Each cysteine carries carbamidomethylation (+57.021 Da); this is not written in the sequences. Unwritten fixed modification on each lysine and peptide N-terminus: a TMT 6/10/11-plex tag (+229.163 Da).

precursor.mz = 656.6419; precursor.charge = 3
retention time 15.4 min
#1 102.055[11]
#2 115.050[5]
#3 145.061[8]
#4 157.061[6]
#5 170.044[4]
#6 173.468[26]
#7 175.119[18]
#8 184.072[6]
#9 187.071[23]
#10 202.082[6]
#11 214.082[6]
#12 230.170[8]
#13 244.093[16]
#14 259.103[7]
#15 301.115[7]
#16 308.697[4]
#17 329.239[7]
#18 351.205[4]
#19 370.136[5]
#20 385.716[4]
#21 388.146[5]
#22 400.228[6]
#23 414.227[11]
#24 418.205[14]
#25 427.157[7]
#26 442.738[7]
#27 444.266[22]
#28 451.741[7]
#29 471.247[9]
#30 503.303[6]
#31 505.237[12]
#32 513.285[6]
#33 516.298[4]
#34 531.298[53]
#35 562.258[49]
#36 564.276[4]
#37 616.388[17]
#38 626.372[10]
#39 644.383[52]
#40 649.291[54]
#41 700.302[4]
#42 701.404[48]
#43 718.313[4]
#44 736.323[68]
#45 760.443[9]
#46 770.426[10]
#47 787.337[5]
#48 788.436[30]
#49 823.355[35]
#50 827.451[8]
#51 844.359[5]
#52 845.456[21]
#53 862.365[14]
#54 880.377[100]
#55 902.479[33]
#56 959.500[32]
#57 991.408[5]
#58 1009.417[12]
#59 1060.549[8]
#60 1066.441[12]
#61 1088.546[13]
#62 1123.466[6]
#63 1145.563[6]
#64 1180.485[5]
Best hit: VDSIGSGGGEGSSSGSGGER
Confidence: 99%
Not ruled out: none
Explained intensity: 87%
Backbone bonds with an ion: 17 of 19
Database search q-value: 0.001
Protein: Putative thioredoxin protein (CTHT_0073130, G0SHR8)
Stretches of unproven order: G17-E19
Explained peaks:
#1 102.055[11] imm E
#2 115.050[5] GG internal
#3 145.061[8] GS internal
#4 157.061[6] n/a
#5 170.044[4] n/a
#6 173.468[26] n/a
#7 175.119[18] y1
#8 184.072[6] GSG-H2O internal
#9 187.071[23] GE internal
#10 202.082[6] GSG internal
#11 214.082[6] n/a
#12 230.170[8] intact tag
#13 244.093[16] GGE internal
#14 259.103[7] GSGG internal
#15 301.115[7] GGGE internal
#16 308.697[4] n/a
#17 329.239[7] b1
#18 351.205[4] n/a
#19 370.136[5] n/a
#20 385.716[4] n/a
#21 388.146[5] n/a
#22 400.228[6] n/a
#23 414.227[11] n/a
#24 418.205[14] y4
#25 427.157[7] n/a
#26 442.738[7] n/a
#27 444.266[22] b2
#28 451.741[7] n/a
#29 471.247[9] n/a
#30 503.303[6] a3
#31 505.237[12] y5
#32 513.285[6] b3-H2O
#33 516.298[4] n/a
#34 531.298[53] b3
#35 562.258[49] y6
#36 564.276[4] n/a
#37 616.388[17] a4
#38 626.372[10] b4-H2O
#39 644.383[52] b4
#40 649.291[54] y7
#41 700.302[4] n/a
#42 701.404[48] b5
#43 718.313[4] y8-H2O
#44 736.323[68] y8
#45 760.443[9] a6
#46 770.426[10] b6-H2O
#47 787.337[5] n/a
#48 788.436[30] b6
#49 823.355[35] y9
#50 827.451[8] b7-H2O
#51 844.359[5] n/a
#52 845.456[21] b7
#53 862.365[14] y10-H2O
#54 880.377[100] y10
#55 902.479[33] b8
#56 959.500[32] b9
#57 991.408[5] y11-H2O
#58 1009.417[12] y11
#59 1060.549[8] a10
#60 1066.441[12] y12
#61 1088.546[13] b10
#62 1123.466[6] y13
#63 1145.563[6] b11
#64 1180.485[5] y14

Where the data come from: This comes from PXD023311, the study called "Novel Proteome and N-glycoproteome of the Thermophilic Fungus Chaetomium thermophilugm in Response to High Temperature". Species: Thermochaetoides thermophila. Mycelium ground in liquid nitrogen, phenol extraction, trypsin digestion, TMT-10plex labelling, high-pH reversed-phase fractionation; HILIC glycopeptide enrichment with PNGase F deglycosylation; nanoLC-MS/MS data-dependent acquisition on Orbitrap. Sample conditions: strain: CGMCC 3.17990; material: mycelium; medium: CCM medium; time: 3 days growth; temperature: 30, 50 and 55 °C mixed in one TMT set; fraction: 4. For digestion, trypsin was used. The mass spectrometer used was Q Exactive Plus, with HCD as the fragmentation method.